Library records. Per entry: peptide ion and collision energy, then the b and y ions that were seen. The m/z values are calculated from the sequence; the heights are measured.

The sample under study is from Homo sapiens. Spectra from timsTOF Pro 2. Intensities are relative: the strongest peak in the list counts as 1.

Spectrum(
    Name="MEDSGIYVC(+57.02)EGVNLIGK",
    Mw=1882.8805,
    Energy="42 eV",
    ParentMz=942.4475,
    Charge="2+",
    msms={261.09: (0.66, "b2"), 430.30: (0.48, "y4"), 463.15: (0.82, "b4"), 520.17: (0.92, "b5"), 544.35: (0.23, "y5"), 633.25: (0.29, "b6"), 796.32: (1.00, "b7"), 895.39: (0.27, "b8"), 989.51: (0.24, "y9"), 1088.58: (0.45, "y10"), 1251.64: (0.73, "y11")}
)

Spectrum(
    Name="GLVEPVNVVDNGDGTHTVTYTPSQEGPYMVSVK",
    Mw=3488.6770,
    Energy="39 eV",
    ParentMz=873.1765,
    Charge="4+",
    msms={270.18: (0.43, "b3"), 333.21: (0.38, "y3"), 399.22: (0.58, "b4"), 412.22: (0.66, "y7 2+"), 432.28: (0.37, "y4"), 440.73: (0.45, "y8 2+"), 563.32: (1.00, "y5"), 569.28: (0.62, "y10 2+"), 595.34: (0.43, "b6"), 661.33: (0.90, "y12 2+"), 709.39: (0.45, "b7"), 711.85: (0.47, "y13 2+"), 726.39: (0.88, "y6"), 808.46: (0.51, "b8"), 823.44: (0.57, "y7"), 880.46: (0.69, "y8"), 902.45: (0.29, "b18 2+"), 907.52: (0.23, "b9"), 1009.50: (0.70, "y9"), 1012.49: (0.45, "y18 2+"), 1022.55: (0.25, "b10"), 1034.50: (0.11, "b20 2+"), 1063.02: (0.36, "y19 2+"), 1085.03: (0.12, "b21 2+"), 1137.56: (0.11, "y10"), 1177.55: (0.51, "y22 2+"), 1224.59: (0.29, "y11"), 1234.57: (0.45, "y23 2+"), 1305.62: (0.15, "b25 2+"), 1321.65: (0.14, "y12"), 1334.13: (0.26, "b26 2+"), 1341.62: (0.38, "y25 2+"), 1422.69: (0.54, "y13"), 1448.18: (0.12, "y27 2+"), 1529.71: (0.30, "b29 2+")}
)

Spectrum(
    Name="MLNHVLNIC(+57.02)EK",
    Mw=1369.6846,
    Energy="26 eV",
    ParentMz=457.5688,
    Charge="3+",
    msms={436.19: (0.58, "y3"), 468.26: (0.33, "b8 2+"), 496.23: (1.00, "b4"), 506.77: (0.29, "y8 2+"), 549.27: (0.78, "y4"), 595.30: (0.63, "b5"), 620.33: (0.78, "y10 2+"), 663.31: (0.75, "y5"), 708.39: (0.14, "b6"), 776.40: (0.71, "y6"), 875.47: (0.16, "y7")}
)

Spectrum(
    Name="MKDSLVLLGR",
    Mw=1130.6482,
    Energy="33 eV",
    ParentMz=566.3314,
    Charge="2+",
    msms={260.14: (0.72, "b2"), 345.22: (0.62, "y3"), 375.17: (0.27, "b3"), 458.31: (0.72, "y4"), 557.38: (1.00, "y5"), 670.46: (0.50, "y6"), 757.49: (0.45, "y7"), 872.52: (0.44, "y8"), 1000.61: (0.34, "y9")}
)